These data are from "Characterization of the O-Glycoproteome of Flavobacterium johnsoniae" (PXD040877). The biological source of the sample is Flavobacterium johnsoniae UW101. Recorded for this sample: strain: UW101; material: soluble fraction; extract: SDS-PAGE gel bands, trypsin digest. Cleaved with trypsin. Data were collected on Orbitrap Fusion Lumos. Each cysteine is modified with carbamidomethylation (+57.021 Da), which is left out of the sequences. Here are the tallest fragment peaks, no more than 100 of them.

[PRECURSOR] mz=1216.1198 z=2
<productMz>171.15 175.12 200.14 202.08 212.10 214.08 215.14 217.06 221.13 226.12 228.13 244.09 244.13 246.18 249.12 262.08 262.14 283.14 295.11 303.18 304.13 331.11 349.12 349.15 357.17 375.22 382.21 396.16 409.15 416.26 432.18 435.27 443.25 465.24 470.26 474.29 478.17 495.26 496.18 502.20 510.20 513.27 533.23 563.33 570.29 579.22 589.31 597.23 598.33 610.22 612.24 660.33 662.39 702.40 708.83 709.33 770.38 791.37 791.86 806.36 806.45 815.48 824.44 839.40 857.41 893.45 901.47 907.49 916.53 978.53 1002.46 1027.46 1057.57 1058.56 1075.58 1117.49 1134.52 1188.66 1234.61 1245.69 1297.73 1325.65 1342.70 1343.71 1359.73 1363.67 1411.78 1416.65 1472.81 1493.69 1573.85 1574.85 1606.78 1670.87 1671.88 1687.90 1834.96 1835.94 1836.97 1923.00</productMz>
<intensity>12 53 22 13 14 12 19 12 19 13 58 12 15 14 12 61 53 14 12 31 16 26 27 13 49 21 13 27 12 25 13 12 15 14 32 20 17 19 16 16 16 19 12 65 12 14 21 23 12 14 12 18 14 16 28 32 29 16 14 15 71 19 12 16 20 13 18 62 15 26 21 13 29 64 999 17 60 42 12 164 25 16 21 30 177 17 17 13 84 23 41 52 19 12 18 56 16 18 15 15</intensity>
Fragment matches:
| m/z | ion |
|---|---|
| 262.14 | y2 |
| 375.22 | y3 |
| 474.29 | y4 |
| 589.31 | y5 |
| 702.40 | y6 |
| 815.48 | y7 |
| 916.53 | y8 |
| 1297.73 | y12 |
| 1411.78 | y13 |
| 228.13 | b2 |
| 357.17 | b3 |
| 470.26 | b4 |
| 770.38 | b6 |
| 857.41 | b7 |
| 1134.52 | b9 |
| 1416.65 | b12 |
| 708.83 | b12++ |
| 244.13 | y2-H2O |
| 839.40 | b7-H2O |
| 1002.46 | b8-H2O |
| 1117.49 | b9-NH3 |
| 200.14 | a2 |
| 709.33 | b12++ isotope |
Best hit: NLELYHSYNPNAVTLLDVIDK (high)
Elemental formula: C110H171N27O35
Theoretical neutral mass: 2430.2431 Da
Mass error: -7.4 ppm
Share of listed intensity explained: 17%
From protein: DNA mismatch repair protein MutS (mutS, A5FJ63)
Measured neutral mass: 2430.225 Da
Apparently also in the isolation window: TFM[+15.9949]NSFNTLNGIPATGSVFLQR (2+, m/z 1216.10): y1 175.12, b2 249.12, y2 303.18, b3 396.16, y3 416.26, b4 510.20, y4 563.33, b5 597.23, y5 662.39, y7 806.45, y8 907.49, y9 978.53, y10 1075.58, y11 1188.66, y12 1245.69, y13 1359.73, y14 1472.81, y15 1573.85, y16 1687.90, y17 1834.96